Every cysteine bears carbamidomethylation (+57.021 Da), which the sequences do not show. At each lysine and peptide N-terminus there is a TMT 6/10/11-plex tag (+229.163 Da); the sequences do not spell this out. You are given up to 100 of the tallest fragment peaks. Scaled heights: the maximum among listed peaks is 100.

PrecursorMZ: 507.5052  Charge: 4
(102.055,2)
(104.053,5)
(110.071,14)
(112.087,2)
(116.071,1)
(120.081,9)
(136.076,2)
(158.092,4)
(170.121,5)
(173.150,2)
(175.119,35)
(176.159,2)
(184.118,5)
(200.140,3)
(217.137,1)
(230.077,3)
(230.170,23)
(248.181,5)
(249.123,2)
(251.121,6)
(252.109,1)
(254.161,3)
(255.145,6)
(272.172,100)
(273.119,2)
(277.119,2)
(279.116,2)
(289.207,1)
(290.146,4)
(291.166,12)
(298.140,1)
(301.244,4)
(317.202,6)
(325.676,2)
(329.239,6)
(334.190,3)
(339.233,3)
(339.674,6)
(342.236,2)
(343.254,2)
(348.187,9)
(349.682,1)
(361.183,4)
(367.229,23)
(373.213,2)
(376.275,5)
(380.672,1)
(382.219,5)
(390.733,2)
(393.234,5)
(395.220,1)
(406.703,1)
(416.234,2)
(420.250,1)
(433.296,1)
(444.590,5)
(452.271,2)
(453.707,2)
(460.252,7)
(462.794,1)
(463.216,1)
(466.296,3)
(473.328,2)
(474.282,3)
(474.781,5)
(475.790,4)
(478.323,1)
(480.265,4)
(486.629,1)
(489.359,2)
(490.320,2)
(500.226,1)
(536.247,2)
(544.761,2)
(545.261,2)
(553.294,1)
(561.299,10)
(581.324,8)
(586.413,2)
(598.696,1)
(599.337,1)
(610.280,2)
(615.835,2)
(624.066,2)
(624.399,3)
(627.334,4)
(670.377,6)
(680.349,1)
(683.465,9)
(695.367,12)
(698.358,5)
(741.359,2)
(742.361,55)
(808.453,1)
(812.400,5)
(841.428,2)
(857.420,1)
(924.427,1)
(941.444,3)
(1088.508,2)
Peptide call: HVDNIMFENHTVADR (confidence 0.99)
Modified residues: only the fixed ones; Chemical formula: C84[13C]4H136N25[15N]O27S; Intensity explained: 41%; Order not fixed by the main ion series: none
Marked peaks: 102.055: E immonium | 104.053: M immonium | 110.071: H immonium | 112.087: R-NH3 immonium | 120.081: F immonium | 158.092: y(1)-NH3 | 175.119: y(1) | 184.118: b(1)++ | 230.170: tag ion | 273.119: y(2)-NH3 | 290.146: y(2) | 291.166: b(3)++ | 339.233: a(1) | 339.674: b(4)-NH3++ | 348.187: b(4)++ | 349.682: y(6)++ | 361.183: y(3) | 367.229: b(1) | 406.703: y(7)++ | 460.252: y(4) | 466.296: b(2) | 536.247: y(9)-NH3++ | 544.761: y(9)++ | 545.261: y(9)++ M+1 | 561.299: y(5) | 581.324: b(3) | 610.280: y(10)++ | 680.349: y(6)-H2O | 695.367: b(4) | 698.358: y(6) | 808.453: b(5) | 812.400: y(7) | 941.444: y(8) | 1088.508: y(9)

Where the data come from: Sample: Rattus norvegicus. Experimental condition: strain: INS-1E; material: cell lysate; medium: Krebs-Ringer bicarbonate HEPES buffer; multiplexed conditions: high glucose 16.7 mM and low glucose 2.5 mM at 5, 30 and 60 min. Proteolysis was carried out with trypsin. Instrument of acquisition: LTQ Orbitrap Elite.